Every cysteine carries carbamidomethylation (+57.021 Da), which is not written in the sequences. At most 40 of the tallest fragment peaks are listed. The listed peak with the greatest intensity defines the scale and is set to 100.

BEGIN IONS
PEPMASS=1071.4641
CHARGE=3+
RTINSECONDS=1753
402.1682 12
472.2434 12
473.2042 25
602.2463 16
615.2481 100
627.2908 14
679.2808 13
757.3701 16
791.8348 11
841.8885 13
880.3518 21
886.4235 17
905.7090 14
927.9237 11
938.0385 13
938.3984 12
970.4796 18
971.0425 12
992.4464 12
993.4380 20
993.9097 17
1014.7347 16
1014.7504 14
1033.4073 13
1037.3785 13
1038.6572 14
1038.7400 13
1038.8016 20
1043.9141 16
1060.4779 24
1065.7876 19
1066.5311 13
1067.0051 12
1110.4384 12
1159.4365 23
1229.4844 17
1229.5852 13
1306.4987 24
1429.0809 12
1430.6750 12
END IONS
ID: ASVVDPSTESSPAPQEGSEQPAS[+79.9663]PAS[+79.9663]PLSSR
Estimated confidence: outside chance, 35%
Close rivals: ASVVDPSTESSPAPQEGSEQPAS[+79.9663]PASPLSS[+79.9663]R, outside chance, 5%; ASVVDPSTESSPAPQEGSEQPAS[+79.9663]PASPLS[+79.9663]SR, outside chance, 5%
Precursor neutral mass: 3211.370 Da
Peak assignments, assuming the first:
472.24 → b5
615.25 → y11^2
679.28 → y12^2
757.37 → b8
880.35 → y16^2
886.42 → b9
1038.80 → parent-H3PO4^3
1060.48 → b11
1065.79 → parent-NH3^3
1229.48 → y11

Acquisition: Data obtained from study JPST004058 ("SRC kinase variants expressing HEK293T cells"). The specimen is from Homo sapiens. Recorded for this sample: strain: HEK293T; material: cell lysate; extract: TiO2 phosphopeptide enrichment. Protease used: trypsin.